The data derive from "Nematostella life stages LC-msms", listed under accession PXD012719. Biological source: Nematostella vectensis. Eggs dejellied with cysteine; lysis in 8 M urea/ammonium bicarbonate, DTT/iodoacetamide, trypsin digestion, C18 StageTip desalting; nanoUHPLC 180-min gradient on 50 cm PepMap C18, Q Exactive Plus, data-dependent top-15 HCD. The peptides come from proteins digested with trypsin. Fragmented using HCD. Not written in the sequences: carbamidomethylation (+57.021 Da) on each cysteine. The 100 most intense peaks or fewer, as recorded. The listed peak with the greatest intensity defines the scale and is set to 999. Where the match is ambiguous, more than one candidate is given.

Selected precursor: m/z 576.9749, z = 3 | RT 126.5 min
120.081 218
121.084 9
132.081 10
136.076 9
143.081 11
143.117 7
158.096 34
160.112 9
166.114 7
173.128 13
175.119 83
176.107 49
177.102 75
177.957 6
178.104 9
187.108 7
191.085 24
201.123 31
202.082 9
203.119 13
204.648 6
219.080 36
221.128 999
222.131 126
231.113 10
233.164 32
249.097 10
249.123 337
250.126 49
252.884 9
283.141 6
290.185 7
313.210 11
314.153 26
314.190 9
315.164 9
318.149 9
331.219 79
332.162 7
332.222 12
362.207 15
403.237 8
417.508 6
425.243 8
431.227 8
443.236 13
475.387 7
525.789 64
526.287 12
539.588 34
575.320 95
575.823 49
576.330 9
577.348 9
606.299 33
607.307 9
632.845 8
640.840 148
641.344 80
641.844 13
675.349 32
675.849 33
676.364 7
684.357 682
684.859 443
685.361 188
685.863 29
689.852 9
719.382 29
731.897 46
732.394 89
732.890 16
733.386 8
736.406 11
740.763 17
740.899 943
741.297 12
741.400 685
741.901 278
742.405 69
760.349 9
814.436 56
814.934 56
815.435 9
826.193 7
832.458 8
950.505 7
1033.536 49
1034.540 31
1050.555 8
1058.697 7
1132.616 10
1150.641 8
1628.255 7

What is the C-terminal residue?
Residue: arginine (R).

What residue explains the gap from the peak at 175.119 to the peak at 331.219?
A residue mass of 156.101, that of arginine (R), matches the observed gap of 156.100.

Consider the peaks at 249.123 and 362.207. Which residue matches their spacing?
A residue mass of 113.084, that of leucine or isoleucine (L/I), matches the observed gap of 113.084.

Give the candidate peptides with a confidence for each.
* TFLSMVSNLLYERR	0.99

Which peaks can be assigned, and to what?
ion	m/z
Imm-F	120.081
Imm-F isotope	121.084
Imm-Y	136.076
y2 2+	166.114
internal LS-CO	173.128
y1	175.119
internal VS	187.108
internal SM-CO	191.085
internal LS	201.123
internal SN	202.082
internal SM	219.080
a2	221.128
a2 isotope	222.131
b2-H2O	231.113
b2	249.123
b2 isotope	250.126
y2-H2O	313.210
internal LSM-H2O	314.153
y2-NH3	314.190
internal SNL	315.164
internal SMV	318.149
y2	331.219
internal LSM	332.162
y2 isotope	332.222
b3	362.207
b4-H2O	431.227
y3-NH3	443.236
y8 2+	525.789
y8 2+ isotope	526.287
y9 2+	575.320
y9 2+ isotope	575.823
y9 2+ 2nd isotope	576.330
y4-NH3	606.299
y4-NH3 isotope	607.307
y10 2+	640.840
y10 2+ isotope	641.344
y10 2+ 2nd isotope	641.844
y11-H2O 2+	675.349
y11-NH3 2+	675.849
y11 2+	684.357
y11 2+ isotope	684.859
y11 2+ 2nd isotope	685.361
y11 2+ 3rd isotope	685.863
y5-NH3	719.382
y12-H2O 2+	731.897
y5	736.406
y12 2+	740.899
y12 2+ isotope	741.400
y12 2+ 2nd isotope	741.901
y12 2+ 3rd isotope	742.405
y13 2+	814.436
y13 2+ isotope	814.934
y13 2+ 2nd isotope	815.435
y6-NH3	832.458
y8-NH3	1033.536
y8-NH3 isotope	1034.540
y9-NH3	1132.616

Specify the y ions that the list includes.
y1, y2, y5, y8, y9, y10, y11, y12 and y13.

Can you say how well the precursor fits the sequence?
Calculated m/z 576.9749 implies an error of 0.0 ppm.

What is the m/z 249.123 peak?
m/z 249.123: b2, the first 2 residues (TF), charge 1+.

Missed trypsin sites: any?
1, on the C-terminal side of R13.